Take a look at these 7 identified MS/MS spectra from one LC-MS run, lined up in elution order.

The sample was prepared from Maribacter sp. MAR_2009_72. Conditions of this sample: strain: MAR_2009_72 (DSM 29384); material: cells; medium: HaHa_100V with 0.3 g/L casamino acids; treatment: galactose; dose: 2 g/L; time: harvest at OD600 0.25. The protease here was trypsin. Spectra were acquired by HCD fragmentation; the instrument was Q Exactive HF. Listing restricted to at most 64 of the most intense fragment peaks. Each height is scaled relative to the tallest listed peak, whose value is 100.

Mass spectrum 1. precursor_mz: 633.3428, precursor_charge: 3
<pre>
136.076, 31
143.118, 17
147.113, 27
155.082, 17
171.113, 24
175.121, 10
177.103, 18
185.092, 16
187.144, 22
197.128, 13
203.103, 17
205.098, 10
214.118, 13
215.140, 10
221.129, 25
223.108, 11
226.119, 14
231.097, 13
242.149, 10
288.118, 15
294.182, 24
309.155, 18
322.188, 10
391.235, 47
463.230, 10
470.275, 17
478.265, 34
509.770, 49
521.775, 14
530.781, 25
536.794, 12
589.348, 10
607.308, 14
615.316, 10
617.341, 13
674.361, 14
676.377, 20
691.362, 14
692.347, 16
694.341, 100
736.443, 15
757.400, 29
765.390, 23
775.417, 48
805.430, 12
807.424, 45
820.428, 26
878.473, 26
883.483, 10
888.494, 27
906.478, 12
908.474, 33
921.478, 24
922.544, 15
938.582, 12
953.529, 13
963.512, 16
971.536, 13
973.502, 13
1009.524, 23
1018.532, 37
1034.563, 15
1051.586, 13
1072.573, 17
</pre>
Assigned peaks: 694.341 y6, 775.417 b8, 391.235 y3, 807.424 y7, 478.265 y4, 908.474 y8, 757.400 b8-H2O, 888.494 b9, 147.113 y1, 171.113 internal VA, 294.182 y2, 1009.524 y9, 187.144 internal TL-CO, 177.103 internal FG-CO, 470.275 b5, 143.118 internal VA-CO, 203.103 internal TT, 1072.573 b11-H2O, 185.092 internal SP, 607.308 y5, 674.361 b7, 197.128 internal TL-H2O, 617.341 b6, 971.536 b10-H2O, 214.118 internal NV, 536.794 b11-H2O 2+, 589.348 a6, 215.140 internal TL, 205.098 internal FG
Possible sequences:
  KGNVAFGTLTTISESPFK selected as M+1 - high, 99%

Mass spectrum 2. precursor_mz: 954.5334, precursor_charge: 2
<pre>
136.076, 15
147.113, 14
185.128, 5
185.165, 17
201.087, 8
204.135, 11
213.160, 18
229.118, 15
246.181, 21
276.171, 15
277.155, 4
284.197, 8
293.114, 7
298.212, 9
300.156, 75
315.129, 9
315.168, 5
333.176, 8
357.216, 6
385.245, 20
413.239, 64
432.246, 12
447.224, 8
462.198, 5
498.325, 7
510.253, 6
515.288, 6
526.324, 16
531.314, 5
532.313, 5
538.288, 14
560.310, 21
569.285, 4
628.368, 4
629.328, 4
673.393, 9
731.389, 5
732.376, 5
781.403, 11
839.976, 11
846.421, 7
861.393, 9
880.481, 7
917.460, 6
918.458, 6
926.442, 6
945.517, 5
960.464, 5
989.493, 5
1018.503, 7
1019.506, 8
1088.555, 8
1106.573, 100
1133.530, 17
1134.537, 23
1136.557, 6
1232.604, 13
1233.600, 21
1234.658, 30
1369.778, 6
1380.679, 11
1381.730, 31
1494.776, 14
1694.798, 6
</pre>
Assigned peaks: 1106.573 y10, 300.156 b3, 413.239 b4, 1381.730 y12, 1234.658 y11, 246.181 y2, 385.245 a4, 526.324 b5, 229.118 b2, 136.076 immonium Y, 276.171 internal FK, 147.113 y1, 538.288 y4, 839.976 y15 2+, 781.403 y7, 673.393 b6, 298.212 internal ALL, 1088.555 y10-H2O, 293.114 internal YE, 498.325 a5, 880.481 y8, 1369.778 b13, 357.216 y3-H2O, 945.517 prec-NH3 2+, 185.128 internal AL
Possible sequences:
  IDALLFKPEVGSVYEVK selected as M+1 - high, 99%

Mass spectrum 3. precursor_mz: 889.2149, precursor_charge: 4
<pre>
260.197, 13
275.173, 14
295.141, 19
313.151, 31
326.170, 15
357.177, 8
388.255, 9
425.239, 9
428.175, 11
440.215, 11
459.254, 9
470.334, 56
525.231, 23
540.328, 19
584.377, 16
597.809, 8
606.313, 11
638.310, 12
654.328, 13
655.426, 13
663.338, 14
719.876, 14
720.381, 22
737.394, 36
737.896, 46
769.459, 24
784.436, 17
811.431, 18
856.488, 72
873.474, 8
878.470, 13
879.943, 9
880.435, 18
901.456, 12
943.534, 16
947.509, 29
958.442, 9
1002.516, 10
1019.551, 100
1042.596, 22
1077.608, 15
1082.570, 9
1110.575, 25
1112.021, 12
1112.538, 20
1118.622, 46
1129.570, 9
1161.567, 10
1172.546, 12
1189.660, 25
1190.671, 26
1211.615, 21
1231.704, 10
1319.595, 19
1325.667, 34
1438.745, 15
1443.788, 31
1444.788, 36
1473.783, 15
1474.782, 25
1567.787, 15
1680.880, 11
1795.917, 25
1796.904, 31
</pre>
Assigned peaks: 1019.551 y9, 856.488 y8, 470.334 y4, 1118.622 y10, 1444.788 y13 13C, 1325.667 b11, 313.151 internal PTN, 1443.788 y13, 947.509 b8, 1110.575 b9, 1795.917 b15, 769.459 y7, 525.231 internal PTNPD, 720.381 b12 2+ 13C, 1211.615 b10, 295.141 internal PTN-H2O, 540.328 b5, 784.436 b7, 584.377 y5, 326.170 internal LDP, 1438.745 b12, 1567.787 b13, 719.876 b12 2+, 663.338 b11 2+, 878.470 y16 2+, 654.328 b11-H2O 2+, 260.197 y2, 428.175 internal DPTN, 440.215 internal NPDI, 1680.880 b14, 606.313 b10 2+, 1231.704 y11, 1002.516 y9-NH3, 425.239 internal PDIV, 357.177 internal NIE, 597.809 b10-NH3 2+
Possible sequences:
  GLVNRPFYYTNIELDPTNPDIVYSNANPLLK selected as M+3 - high, 98%

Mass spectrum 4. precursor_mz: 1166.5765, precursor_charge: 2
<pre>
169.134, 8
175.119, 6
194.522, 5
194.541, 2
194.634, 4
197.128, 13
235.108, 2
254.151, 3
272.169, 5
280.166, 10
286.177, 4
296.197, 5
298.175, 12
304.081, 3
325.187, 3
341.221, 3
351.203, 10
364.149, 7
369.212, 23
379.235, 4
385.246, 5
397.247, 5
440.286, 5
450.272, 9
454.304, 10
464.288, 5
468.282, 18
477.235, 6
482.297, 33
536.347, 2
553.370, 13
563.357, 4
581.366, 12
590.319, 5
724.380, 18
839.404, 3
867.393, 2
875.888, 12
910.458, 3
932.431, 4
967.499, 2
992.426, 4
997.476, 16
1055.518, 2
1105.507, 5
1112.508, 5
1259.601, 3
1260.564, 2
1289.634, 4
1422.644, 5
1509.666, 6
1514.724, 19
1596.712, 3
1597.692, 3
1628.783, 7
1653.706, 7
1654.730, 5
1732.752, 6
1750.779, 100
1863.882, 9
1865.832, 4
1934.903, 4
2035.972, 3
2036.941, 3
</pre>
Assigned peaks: 1750.779 y16, 482.297 internal PVTAL, 369.212 internal PVTA, 468.282 b5, 724.380 y6, 997.476 y9, 197.128 b2, 553.370 a6, 581.366 b6, 875.888 y16 2+, 298.175 internal PVT, 280.166 internal PVT-H2O, 450.272 b5-H2O, 1863.882 y17, 169.134 a2, 1653.706 y15, 175.119 y1, 1732.752 y16-H2O, 1509.666 y13, 440.286 a5, 397.247 b4, 296.197 b3, 1112.508 y10, 1422.644 y12, 385.246 internal VTAL, 286.177 internal TAL, 1934.903 y18, 932.431 y17 2+, 563.357 b6-H2O, 379.235 b4-H2O, 2035.972 y19, 839.404 y7, 1596.712 y14, 910.458 y8, 235.108 internal SF, 867.393 y16-NH3 2+
Possible sequences:
  VPVTALPGSSYFDSADSFAMIR selected as M+1 - high, 99%

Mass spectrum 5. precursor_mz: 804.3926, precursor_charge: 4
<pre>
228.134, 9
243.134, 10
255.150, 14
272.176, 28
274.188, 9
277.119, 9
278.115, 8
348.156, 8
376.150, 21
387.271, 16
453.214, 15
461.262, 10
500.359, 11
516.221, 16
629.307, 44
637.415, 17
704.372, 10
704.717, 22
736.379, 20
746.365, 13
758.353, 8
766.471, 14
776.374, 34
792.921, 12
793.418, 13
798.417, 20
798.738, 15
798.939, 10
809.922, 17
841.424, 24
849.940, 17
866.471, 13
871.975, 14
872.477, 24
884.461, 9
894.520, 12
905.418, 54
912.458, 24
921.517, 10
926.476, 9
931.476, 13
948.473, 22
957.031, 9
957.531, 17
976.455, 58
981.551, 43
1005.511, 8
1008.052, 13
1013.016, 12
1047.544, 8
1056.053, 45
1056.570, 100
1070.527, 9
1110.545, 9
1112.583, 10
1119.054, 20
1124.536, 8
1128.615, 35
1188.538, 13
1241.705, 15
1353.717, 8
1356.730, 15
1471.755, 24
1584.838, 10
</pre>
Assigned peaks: 976.455 b8, 905.418 b7, 629.307 b5, 981.551 y8, 1128.615 y9, 776.374 b6, 912.458 b8-CH4SO, 1471.755 y12, 841.424 y14-NH3 2+, 376.150 internal PDY, 1119.054 y18 2+, 736.379 y12 2+, 637.415 y5, 849.940 y14 2+, 387.271 y3, 516.221 b4, 453.214 b7 2+, 1356.730 y11, 1241.705 y10, 766.471 y6, 746.365 y18 3+, 793.418 y13 2+ 13C, 931.476 y15 2+, 1188.538 b10, 1013.016 y16 2+, 894.520 y7, 792.921 y13 2+, 500.359 y4, 1584.838 y13, 1110.545 y18-NH3 2+, 277.119 internal FE, 228.134 internal NL, 274.188 y2, 1070.527 y17 2+, 348.156 internal FEA, 1124.536 b10-CH4SO, 278.115 internal YN
Possible sequences:
  M(ox)RPDLFEAPDYYNLDDLFSQEHLLVR selected as M+2 - high, 99%

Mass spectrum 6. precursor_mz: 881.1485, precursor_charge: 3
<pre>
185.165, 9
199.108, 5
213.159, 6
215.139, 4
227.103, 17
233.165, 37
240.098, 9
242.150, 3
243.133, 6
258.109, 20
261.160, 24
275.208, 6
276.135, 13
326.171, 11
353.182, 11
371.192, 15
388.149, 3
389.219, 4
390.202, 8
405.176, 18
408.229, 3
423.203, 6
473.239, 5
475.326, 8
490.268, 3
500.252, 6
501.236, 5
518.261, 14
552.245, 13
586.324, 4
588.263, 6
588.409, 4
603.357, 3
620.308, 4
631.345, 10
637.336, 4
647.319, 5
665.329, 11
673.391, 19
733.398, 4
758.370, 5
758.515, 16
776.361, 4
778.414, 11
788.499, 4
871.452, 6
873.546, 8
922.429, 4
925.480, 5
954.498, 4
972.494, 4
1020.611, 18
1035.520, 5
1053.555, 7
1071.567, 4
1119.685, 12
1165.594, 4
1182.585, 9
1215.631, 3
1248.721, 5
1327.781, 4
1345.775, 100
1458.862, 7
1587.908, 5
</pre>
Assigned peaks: 1345.775 y12, 233.165 a2, 261.160 b2, 258.109 internal EQ, 673.391 y12 2+, 1020.611 y9, 405.176 internal FQE, 227.103 internal PE, 758.515 y7, 371.192 internal LEQ, 518.261 b4, 276.135 internal FQ, 552.245 internal FFQE, 1119.685 y10, 353.182 internal LEQ-H2O, 778.414 b6, 326.171 internal PEV, 631.345 b5, 240.098 internal EQ-H2O, 1182.585 b9, 390.202 b3, 475.326 y4, 873.546 y8, 1458.862 y13, 243.133 internal LE, 588.263 internal PEVFD, 275.208 y2, 500.252 b4-H2O, 423.203 internal FFQ, 199.108 internal PE-CO, 925.480 b7, 473.239 internal PEVF, 1248.721 y11, 1587.908 y14, 501.236 b4-NH3, 215.139 internal IT, 588.409 y5, 389.219 internal QLF, 490.268 a4, 242.150 internal QL, 408.229 internal LFF
Possible sequences:
  FLEQLFFQEIPEVFDGLITVKK selected as M+1 - high, 99%

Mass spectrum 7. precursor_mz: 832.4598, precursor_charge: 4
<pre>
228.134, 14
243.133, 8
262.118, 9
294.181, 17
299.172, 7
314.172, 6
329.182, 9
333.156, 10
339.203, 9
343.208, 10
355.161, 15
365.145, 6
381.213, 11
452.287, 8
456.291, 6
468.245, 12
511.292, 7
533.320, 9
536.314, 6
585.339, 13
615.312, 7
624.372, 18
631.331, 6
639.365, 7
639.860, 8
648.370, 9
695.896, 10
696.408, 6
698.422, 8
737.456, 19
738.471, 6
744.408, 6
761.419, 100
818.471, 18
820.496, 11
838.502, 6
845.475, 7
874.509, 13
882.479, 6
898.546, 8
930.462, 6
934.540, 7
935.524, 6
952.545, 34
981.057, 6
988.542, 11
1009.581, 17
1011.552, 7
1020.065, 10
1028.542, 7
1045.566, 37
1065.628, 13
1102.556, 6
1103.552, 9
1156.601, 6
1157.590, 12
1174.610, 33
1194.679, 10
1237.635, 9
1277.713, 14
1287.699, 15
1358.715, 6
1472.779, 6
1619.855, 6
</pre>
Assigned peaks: 761.419 y6, 1045.566 y9, 952.545 b10, 1174.610 y10, 737.456 b8, 624.372 b7, 294.181 y2, 355.161 internal PQE, 1287.699 y11, 1277.713 b13-H2O, 228.134 internal NL, 1065.628 b11, 874.509 y7, 1157.590 y10-NH3, 468.245 internal LPQE, 381.213 y6 2+, 820.496 b9-H2O, 988.542 y8, 1194.679 b12, 333.156 internal AFN, 339.203 b4, 329.182 internal LTN, 262.118 internal FN, 452.287 b5, 243.133 internal LE, 1028.542 y9-NH3, 615.312 internal PQEIF, 299.172 internal NLA, 934.540 b10-H2O, 838.502 b9, 1358.715 y12, 314.172 internal ALE, 1619.855 y14, 935.524 b10-NH3, 1472.779 y13, 536.314 y4, 1156.601 y10-H2O
Possible sequences:
  IPAGITALTNLETLNLAFNALEGNLPQEIFK selected as M+1 - high, 98%